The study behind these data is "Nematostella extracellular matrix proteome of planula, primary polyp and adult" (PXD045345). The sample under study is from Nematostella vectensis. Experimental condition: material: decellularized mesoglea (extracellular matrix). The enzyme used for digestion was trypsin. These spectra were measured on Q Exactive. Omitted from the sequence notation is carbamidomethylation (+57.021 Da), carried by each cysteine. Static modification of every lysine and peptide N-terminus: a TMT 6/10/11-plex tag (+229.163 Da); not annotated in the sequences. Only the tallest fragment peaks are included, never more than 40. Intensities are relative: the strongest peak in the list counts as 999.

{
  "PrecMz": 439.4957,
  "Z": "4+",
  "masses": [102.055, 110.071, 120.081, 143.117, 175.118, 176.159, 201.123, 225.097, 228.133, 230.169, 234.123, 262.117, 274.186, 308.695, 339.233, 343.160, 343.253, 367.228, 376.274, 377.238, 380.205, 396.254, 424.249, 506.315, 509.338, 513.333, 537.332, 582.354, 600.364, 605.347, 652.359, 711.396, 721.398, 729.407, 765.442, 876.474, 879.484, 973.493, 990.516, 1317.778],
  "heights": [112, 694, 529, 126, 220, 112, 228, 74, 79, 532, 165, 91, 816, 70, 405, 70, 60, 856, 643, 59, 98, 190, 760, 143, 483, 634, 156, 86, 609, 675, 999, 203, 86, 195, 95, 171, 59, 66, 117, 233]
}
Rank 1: HGLDLNFESHK (firm)
Calculated monoisotopic mass: 1753.9517 Da; Precursor mass error: +1.1 ppm; Intensity explained: 76%; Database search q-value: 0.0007; Stretches of unproven order: none
Matched peaks: 102.055 is immonium E; 110.071 is immonium H; 120.081 is immonium F; 225.097 is int. SH; 228.133 is int. LN; 230.169 is whole tag; 234.123 is int. NF-CO; 262.117 is int. NF; 339.233 is a1; 343.160 is int. DLN; 367.228 is b1; 376.274 is y1; 396.254 is a2; 424.249 is b2; 509.338 is a3; 513.333 is y2; 537.332 is b3; 582.354 is y3-H2O; 600.364 is y3; 652.359 is b4; 711.396 is y4-H2O; 729.407 is y4; 765.442 is b5; 876.474 is y5; 879.484 is b6; 973.493 is y6-NH3; 990.516 is y6